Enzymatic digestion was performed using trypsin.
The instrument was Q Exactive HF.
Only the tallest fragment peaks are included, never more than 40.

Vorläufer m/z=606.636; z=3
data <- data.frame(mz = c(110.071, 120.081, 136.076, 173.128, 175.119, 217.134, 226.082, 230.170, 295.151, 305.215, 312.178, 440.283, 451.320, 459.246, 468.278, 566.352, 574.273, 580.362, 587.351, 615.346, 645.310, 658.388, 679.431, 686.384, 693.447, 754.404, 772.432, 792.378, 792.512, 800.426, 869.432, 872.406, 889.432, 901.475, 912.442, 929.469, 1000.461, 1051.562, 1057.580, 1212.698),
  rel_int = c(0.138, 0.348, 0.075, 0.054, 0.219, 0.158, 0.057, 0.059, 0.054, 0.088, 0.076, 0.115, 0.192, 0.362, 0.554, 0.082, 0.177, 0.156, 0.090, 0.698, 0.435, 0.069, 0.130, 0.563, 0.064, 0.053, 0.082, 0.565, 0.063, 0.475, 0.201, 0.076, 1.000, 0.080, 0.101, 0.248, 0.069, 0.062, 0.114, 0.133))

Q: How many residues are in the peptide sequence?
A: Peptide length = 12 residues.

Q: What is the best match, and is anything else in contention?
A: [+304.2071]-YFANEPFADFHR (almost certain)

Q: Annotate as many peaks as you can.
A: 175.12 [y1], 312.18 [y2], 459.25 [y3], 574.27 [y4], 645.31 [y5], 792.38 [y6], 889.43 [y7], 468.28 [b1], 615.35 [b2], 686.38 [b3], 800.43 [b4], 929.47 [b5], 295.15 [y2-17], 872.41 [y7-17], 1000.46 [y8-18], 912.44 [b5-17], 440.28 [a1], 587.35 [a2], 658.39 [a3], 772.43 [a4], 901.48 [a5], 110.07 [immonium H], 120.08 [immonium F], 136.08 [immonium Y], 305.22 [whole tag]

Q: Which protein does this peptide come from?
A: Sortilin-related receptor (Sorl1, P0DSP1), residues 405 to 416.

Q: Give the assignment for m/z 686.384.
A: m/z 686.384, ion b3, the first 3 residues (YFA), charge 1+.

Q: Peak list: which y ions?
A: y1, y2, y3, y4, y5, y6 and y7.

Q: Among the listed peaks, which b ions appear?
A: b1, b2, b3, b4 and b5.